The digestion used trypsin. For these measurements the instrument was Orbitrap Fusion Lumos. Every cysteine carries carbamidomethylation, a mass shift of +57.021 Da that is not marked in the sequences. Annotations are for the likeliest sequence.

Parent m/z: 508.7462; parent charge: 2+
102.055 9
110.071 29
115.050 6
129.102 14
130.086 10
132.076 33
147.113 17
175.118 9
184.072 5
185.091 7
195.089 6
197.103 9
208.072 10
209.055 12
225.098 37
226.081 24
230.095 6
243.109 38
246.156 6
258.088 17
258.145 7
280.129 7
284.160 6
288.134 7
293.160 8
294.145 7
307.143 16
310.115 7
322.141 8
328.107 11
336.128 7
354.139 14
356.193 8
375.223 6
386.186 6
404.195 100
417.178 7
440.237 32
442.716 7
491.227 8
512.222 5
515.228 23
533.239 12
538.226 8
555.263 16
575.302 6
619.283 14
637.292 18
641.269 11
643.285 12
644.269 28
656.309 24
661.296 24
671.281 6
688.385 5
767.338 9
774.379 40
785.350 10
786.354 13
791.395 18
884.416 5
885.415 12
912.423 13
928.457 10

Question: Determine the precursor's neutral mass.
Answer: Take the m/z, subtract 1.00728, multiply what remains by 2, and you get 1015.478 Da.

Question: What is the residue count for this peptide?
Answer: 8 residues.

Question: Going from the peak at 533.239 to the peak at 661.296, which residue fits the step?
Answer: A gap of 128.057 fits glutamine (Q), residue mass 128.059.

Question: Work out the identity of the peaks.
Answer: 147.113 is y1+, 307.143 is y2+, 404.195 is y3+, 533.239 is y4+, 661.296 is y5+, 774.379 is y6+, 243.109 is b2+, 356.193 is b3+, 129.102 is y1-H2O+, 130.086 is y1-NH3+, 386.186 is y3-H2O+, 515.228 is y4-H2O+, 643.285 is y5-H2O+, 644.269 is y5-NH3+, 885.415 is y7-NH3+, 442.716 is y7-H2O++, 225.098 is b2-H2O+, 226.081 is b2-NH3+, 230.095 is PC-CO internal, 258.088 is PC internal, 102.055 is immonium E

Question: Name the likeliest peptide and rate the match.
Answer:
1. NQIQEPCK - 99%

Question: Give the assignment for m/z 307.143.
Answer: At m/z 307.143 the ion is y2+, which denotes the last 2 residues (CK), charge 1+.

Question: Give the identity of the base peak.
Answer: What appears at m/z 404.195 is y3+, namely the last 3 residues (PCK), charge 1+.

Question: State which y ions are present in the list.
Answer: y1, y2, y3, y4, y5 and y6.

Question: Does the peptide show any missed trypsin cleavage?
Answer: None.